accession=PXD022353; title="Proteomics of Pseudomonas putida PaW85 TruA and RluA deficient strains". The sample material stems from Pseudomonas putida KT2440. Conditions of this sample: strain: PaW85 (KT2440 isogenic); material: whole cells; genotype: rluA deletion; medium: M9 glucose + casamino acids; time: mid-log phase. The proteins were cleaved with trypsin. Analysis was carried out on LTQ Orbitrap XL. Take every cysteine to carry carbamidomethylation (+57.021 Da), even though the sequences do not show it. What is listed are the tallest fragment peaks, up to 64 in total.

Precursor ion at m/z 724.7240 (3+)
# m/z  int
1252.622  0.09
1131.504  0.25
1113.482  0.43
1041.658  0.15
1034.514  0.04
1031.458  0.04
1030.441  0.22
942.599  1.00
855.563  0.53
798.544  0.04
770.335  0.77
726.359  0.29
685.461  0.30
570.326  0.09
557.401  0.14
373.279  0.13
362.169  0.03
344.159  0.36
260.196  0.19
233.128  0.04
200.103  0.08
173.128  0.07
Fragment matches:
mz,ion
260.196,y2 +LK
373.279,y3 +I
557.401,y5 +AL
685.461,y6 +Q
798.544,y7 +I
855.563,y8 +G
942.599,y9 +S
1041.658,y10 +V
770.335,b6
1030.441,b8 +PY
1131.504,b9 +T
1113.482,b9-18
200.103,internal QA
344.159,internal PYT-18
362.169,internal PYT
Assignment: KYDFSEPYTVSGIQALILK 0.99
Bond coverage: 10 of 18; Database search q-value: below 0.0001; Source protein: Periplasmic cystine-binding protein (fliY, Q88RA6); Residues whose order the peaks leave open: K1-E6, P7-Y8, A15-L16, L18-K19